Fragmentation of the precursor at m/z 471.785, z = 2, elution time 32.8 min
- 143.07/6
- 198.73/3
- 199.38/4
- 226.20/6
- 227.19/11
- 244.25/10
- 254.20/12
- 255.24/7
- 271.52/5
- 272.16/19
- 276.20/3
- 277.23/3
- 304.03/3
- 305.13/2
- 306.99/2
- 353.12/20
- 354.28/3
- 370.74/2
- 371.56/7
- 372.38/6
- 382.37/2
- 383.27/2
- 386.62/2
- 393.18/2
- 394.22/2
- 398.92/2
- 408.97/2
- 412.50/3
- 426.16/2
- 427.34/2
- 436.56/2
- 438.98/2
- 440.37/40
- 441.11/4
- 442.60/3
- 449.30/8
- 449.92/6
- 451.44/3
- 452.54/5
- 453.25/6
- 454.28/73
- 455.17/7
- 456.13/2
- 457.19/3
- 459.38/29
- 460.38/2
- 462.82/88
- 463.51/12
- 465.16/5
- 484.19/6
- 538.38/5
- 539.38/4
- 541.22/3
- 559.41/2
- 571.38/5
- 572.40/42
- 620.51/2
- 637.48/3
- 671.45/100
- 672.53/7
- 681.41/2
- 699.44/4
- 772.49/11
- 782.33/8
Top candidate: [Carbamidomethyl]-LTVLSQPK, probability 80% / another sequence or form, probability 20%
Precursor neutral mass: 941.555 Da
Fragment assignments: 226.20: y2-H2O, 227.19: y2-NH3, 244.25: y2 or a2, 254.20: b2-H2O, 272.16: b2, 353.12: b3-H2O, 459.38: y4, 460.38: y4+i, 462.82: prec-H2O^2, 571.38: b5, 572.40: y5, 671.45: y6, 672.53: y6+i, 681.41: b6-H2O, 699.44: b6, 772.49: y7

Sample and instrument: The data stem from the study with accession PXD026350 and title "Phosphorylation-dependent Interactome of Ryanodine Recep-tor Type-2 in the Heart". Taxonomy: Mus musculus. Sample details: material: heart ventricle lysate; treatment: no antibody (beads only). The proteins were cleaved with trypsin. The mass spectrometer used was LTQ Orbitrap Discovery, with CID as the fragmentation method. The fragment scans are low resolution (about ±0.5 m/z).